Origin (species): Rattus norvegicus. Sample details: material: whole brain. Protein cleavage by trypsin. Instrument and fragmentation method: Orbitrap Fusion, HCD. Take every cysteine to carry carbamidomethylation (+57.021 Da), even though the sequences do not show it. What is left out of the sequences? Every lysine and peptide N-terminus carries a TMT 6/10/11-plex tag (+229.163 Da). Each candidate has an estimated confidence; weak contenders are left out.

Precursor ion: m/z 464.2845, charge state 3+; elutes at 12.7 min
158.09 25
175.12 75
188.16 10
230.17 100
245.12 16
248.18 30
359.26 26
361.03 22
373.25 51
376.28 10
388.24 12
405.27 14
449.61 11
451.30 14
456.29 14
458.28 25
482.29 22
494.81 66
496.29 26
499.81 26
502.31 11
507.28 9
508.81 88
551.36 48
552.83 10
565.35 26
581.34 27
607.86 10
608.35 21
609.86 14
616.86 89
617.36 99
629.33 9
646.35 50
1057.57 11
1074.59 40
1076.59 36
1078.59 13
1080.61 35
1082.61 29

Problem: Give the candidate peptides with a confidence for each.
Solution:
* GTKPSSLSR (confident)

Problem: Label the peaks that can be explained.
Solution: 175.12 y1 | 646.35 y6 | 502.31 y7²⁺ | 552.83 y8²⁺ | 388.24 b2 | 373.25 b3²⁺ | 508.81 b6²⁺ | 565.35 b7²⁺ | 158.09 y1-NH3 | 245.12 y2-NH3 | 629.33 y6-NH3 | 456.29 b5-H2O²⁺ | 499.81 b6-H2O²⁺ | 458.28 precursor-H2O³⁺ | 230.17 intact tag

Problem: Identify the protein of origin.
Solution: Tyrosine 3-monooxygenase (Th, P04177), residues 91 to 99.

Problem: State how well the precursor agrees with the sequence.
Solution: m/z (calc) = 464.2855; error = -2.1 ppm.

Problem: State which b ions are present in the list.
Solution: b2, b3, b6 and b7.